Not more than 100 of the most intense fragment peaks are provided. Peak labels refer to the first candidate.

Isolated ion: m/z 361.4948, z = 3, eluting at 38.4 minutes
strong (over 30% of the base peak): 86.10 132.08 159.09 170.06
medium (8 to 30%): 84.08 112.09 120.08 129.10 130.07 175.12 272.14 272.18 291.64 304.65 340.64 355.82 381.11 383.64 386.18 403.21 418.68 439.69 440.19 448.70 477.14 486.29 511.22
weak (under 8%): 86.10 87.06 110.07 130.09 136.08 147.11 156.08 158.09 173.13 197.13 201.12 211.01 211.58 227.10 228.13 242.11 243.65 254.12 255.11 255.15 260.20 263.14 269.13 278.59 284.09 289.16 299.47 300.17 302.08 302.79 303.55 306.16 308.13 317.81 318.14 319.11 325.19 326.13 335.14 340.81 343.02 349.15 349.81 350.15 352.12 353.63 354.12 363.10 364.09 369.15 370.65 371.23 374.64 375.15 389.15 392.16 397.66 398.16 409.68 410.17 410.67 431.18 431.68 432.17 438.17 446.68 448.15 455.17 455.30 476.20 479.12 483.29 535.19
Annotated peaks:
175.12,y1
289.16,y2
403.21,y3
278.59,y4++
335.14,y5++
392.16,y6++
448.70,y7++
299.47,y7+++
300.17,b2
158.09,y1-NH3
272.14,y2-NH3
386.18,y3-NH3
326.13,y5-H2O++
383.64,y6-NH3++
439.69,y7-H2O++
440.19,y7-NH3++
272.18,a2
355.82,p-NH3+++
381.11,int NLD(ca)
86.10,immonium L/I
87.06,immonium N
112.09,immonium R-NH3
159.09,immonium W
Best candidate: WINLDNNR with a calcium ion in place of two protons (+37.947 Da); the site is not settled - 0.90
Protein: Prolargin (PRELP, P51888) | Protein positions: 130-137 | Taxon: Homo sapiens | Precursor neutral mass: 1081.463 Da

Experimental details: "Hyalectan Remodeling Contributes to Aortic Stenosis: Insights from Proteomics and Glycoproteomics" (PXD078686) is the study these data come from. The sample was taken from Homo sapiens. Human aortic valve leaflets from heart transplant donors (controls) and from patients with calcific aortic valve disease, the latter split into noncalcified and calcified regions, were profiled by extracellular matrix proteomics to study hyalectan remodelling. This dataset holds the guanidine hydrochloride (core matrisome) extracts. Experimental condition: material: aortic valve leaflet; extract: 4 M guanidine hydrochloride extract (core matrisome), deglycosylated. Peptides were generated by digestion with trypsin. Instrument: Q Exactive HF; fragmentation: HCD.